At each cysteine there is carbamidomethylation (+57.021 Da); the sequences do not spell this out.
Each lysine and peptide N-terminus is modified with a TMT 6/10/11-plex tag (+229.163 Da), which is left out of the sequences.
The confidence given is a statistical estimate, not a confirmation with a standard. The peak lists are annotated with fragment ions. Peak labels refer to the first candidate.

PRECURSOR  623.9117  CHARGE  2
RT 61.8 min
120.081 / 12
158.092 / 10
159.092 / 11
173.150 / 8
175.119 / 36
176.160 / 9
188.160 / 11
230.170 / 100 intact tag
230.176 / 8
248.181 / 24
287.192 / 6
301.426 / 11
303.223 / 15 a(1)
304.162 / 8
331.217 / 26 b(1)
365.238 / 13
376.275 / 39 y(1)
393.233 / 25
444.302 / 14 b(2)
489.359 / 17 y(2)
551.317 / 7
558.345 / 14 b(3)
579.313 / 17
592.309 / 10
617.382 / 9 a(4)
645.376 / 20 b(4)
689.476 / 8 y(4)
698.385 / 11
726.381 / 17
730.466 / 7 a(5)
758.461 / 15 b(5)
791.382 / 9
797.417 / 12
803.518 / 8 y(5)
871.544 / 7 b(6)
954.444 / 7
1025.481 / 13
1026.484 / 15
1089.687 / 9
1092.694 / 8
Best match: TLNSLIK
Conf.: 80%
Other possibilities: TINSLIK (20%)
Observed mass: 1245.809 Da

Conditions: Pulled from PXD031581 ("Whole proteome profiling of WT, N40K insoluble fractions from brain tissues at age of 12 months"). Sampled organism(s): Mus musculus. Experimental condition: run type: fraction series; material: hippocampus; time: 12 months of age; extract: RIPA-insoluble fraction (8 M urea, 2% SDS); tmt mix: wild type and N40K transgenic; fraction: 30. Protease: trypsin. Instrument used: Q Exactive HF. Fragmentation used: HCD.